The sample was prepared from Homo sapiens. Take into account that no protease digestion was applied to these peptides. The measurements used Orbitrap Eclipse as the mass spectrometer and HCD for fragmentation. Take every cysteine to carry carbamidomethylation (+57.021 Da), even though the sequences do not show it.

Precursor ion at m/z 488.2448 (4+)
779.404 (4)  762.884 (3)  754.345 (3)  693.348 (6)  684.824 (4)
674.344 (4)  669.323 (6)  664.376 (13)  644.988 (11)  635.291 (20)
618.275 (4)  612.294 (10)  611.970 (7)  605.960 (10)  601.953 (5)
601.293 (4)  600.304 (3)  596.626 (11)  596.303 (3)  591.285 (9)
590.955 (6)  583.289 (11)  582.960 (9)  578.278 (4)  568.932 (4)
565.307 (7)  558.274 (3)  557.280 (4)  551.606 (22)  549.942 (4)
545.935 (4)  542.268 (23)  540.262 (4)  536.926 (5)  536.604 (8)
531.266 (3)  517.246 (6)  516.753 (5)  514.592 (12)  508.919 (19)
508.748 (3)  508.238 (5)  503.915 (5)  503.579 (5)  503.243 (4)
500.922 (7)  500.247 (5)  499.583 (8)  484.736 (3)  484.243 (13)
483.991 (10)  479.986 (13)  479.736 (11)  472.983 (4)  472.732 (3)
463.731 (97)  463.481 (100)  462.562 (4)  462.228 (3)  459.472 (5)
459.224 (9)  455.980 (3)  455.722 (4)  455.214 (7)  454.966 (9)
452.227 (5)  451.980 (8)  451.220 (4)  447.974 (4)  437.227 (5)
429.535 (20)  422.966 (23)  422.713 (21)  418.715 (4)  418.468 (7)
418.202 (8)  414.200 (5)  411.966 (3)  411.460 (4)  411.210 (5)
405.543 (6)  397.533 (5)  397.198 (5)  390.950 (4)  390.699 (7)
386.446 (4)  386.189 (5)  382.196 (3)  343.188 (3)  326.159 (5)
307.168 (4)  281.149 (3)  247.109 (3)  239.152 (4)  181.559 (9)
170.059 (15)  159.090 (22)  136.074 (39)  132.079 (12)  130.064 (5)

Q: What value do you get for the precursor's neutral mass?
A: 1948.950 Da, which is the difference m/z − 1.00728 multiplied by 4.

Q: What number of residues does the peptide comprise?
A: Its length is 14 residues.

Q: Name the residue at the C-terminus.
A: Valine [V].

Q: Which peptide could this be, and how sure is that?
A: WRNRCQNRDVRQYV [very strong]

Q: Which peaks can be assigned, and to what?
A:
136.074	Imm-Y
159.090	Imm-W
429.535	b9³⁺
635.291	b9-NH3²⁺
484.243	precursor-NH3⁴⁺ iso1
664.376	y5
514.592	b11³⁺
483.991	precursor-NH3⁴⁺
536.604	y12³⁺
565.307	y4
669.323	y10²⁺
693.348	b10²⁺
326.159	b2-NH3
508.238	b7²⁺
684.824	b10-NH3²⁺
779.404	y6
462.562	b10³⁺
557.280	b12³⁺
451.220	b6²⁺
307.168	b4²⁺
596.303	b4-NH3
281.149	y2
343.188	b2
762.884	b11-NH3²⁺

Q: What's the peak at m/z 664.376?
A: The peak at m/z 664.376 comes from y5, that is, the last 5 residues (VRQYV), charge 1+.